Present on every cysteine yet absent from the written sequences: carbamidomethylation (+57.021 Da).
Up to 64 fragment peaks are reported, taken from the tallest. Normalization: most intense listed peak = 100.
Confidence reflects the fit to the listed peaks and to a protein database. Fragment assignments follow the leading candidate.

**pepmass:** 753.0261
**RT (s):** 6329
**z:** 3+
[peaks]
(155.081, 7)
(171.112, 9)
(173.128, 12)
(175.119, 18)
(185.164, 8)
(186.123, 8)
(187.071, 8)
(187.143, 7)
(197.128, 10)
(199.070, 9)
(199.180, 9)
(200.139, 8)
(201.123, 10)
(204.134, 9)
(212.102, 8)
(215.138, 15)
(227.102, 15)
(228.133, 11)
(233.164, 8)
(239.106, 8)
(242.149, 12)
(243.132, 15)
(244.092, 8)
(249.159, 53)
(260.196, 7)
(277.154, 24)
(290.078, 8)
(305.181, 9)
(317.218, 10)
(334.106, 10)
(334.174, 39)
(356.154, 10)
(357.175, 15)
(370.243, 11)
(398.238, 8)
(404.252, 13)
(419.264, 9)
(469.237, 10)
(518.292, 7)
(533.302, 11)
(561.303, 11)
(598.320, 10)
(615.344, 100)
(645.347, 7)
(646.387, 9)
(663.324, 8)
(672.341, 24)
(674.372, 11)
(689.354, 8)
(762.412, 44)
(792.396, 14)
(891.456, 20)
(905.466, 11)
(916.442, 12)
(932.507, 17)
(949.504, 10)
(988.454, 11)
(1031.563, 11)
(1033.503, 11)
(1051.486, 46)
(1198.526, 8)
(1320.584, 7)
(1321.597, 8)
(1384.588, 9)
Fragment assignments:
260.196 y2
317.218 y3
404.252 y4
518.292 y5
615.344 y6
762.412 y7
891.456 y8
1051.486 y9
1198.526 y10
1384.588 y12
277.154 b2
334.174 b3
561.303 b6
598.320 y6-NH3
1320.584 y12-CH4SO
249.159 a2
171.112 int. GL
187.071 int. GE
212.102 int. PN
228.133 int. GLG
242.149 int. IQ
290.078 int. CE
334.106 int. GEM(ox)
356.154 int. PNSG
469.237 int. PNSGI
1321.597 y12-CH4SO isotope
Peptide call: IYGLGGIQAGEM(ox)CEFPNSGIK
Assignment confidence: near certain, 99%
Other possibilities: none close
Mods: oxidation on M12 | Molecular formula: C98H153N25O32S2 | Calculated mass: 2256.0555 Da | Precursor mass error: +0.4 ppm | Explained intensity: 55% | Bonds covered: 13 of 20 | Stretches of unproven order: I1-Y2, L4-G6, I7-A9, G10-E11, I20-K21

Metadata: The digestion used trypsin. What were the spectra measured on? Q Exactive.